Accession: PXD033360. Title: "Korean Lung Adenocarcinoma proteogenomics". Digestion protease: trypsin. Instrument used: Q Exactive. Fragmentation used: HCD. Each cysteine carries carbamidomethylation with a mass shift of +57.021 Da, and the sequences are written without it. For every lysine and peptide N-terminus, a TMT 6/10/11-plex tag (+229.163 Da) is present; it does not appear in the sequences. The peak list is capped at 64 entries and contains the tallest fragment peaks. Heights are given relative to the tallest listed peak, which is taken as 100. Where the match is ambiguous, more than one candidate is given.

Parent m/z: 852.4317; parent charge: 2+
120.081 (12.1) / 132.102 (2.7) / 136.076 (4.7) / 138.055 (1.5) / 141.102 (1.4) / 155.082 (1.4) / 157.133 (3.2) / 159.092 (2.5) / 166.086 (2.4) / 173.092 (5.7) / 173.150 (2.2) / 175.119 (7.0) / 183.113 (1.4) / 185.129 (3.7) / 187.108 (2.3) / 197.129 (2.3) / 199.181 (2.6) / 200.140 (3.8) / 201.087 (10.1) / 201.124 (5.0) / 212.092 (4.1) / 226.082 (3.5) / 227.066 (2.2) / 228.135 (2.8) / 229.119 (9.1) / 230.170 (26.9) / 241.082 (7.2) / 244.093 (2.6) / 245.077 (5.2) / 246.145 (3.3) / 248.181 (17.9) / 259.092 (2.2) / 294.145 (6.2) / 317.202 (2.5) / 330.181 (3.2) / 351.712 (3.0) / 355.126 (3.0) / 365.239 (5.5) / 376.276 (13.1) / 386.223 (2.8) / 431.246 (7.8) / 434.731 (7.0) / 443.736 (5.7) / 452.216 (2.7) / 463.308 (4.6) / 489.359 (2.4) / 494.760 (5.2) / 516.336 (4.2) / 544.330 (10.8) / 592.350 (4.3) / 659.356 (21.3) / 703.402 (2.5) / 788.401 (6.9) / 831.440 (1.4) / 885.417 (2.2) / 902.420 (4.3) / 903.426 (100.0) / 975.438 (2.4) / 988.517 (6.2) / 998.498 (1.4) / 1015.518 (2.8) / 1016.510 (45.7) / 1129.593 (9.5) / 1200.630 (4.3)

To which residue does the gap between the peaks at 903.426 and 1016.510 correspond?
Gap 113.084: leucine or isoleucine (L/I), residue mass 113.084.

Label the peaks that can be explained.
132.102	y1
157.133	int(IA-CO)
173.092	int(AE-CO)
185.129	int(IA)
201.087	int(AE)
226.082	int(EN-H2O)
227.066	int(DE-H2O)
228.135	y2-H2O
229.119	y2-NH3
230.170	cleaved tag
241.082	int(EE-H2O)
244.093	int(EN)
245.077	int(DE)
246.145	y2
259.092	int(EE)
317.202	b1
431.246	b2
516.336	a3
544.330	b3
659.356	b4
788.401	b5
885.417	b6-H2O
903.426	b6
988.517	a7
998.498	b7-H2O
1016.510	b7
1129.593	b8
1200.630	b9

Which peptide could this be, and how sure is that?
#1 SNLDEDIIAEENI, 0.99

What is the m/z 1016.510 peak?
For m/z 1016.510, the assignment is b7: the first 7 residues (SNLDEDI), charge 1+.

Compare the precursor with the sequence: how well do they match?
Taking 852.4305 as the calculated m/z, the error equals +1.4 ppm.